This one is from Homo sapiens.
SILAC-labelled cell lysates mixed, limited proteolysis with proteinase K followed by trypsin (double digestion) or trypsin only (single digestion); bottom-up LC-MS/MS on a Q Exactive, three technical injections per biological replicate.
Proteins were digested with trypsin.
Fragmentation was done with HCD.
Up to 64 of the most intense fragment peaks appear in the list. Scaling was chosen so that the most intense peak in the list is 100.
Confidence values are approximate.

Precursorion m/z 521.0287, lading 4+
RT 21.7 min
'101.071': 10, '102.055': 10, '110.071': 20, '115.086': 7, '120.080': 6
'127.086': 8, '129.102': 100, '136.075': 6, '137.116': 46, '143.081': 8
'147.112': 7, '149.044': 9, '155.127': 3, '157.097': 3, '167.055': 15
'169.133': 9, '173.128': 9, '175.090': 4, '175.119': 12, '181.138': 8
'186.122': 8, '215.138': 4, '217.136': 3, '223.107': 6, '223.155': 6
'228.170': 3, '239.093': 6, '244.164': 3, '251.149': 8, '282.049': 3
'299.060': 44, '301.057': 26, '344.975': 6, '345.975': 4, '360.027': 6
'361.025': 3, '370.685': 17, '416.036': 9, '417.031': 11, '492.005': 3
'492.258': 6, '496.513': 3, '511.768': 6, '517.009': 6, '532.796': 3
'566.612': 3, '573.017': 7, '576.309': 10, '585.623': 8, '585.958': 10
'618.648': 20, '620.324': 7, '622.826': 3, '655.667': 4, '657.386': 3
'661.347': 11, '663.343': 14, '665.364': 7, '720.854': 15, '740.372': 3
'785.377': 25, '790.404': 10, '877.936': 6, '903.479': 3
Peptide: VKVGKEDSSSTEFVEKRR - 0.99
Modifications: none | Calculated mass: 2080.0913 Da | Precursor error: -2.7 ppm | From protein: Sorting nexin-2 (SNX2, O60749) | Position in protein: 219-236 | Order not shown by the fragments: G4-K5, T11-R17
Peak annotations: 102.055 = imm(E); 120.080 = imm(F); 175.119 = y1; 228.170 = b2; 532.796 = y8^2+; 576.309 = y9^2+; 585.623 = y15^3+; 585.958 = y15^3+ iso1; 618.648 = y16^3+; 661.347 = y17^3+; 663.343 = y11^2+; 720.854 = y12^2+; 785.377 = y13^2+; 877.936 = y15^2+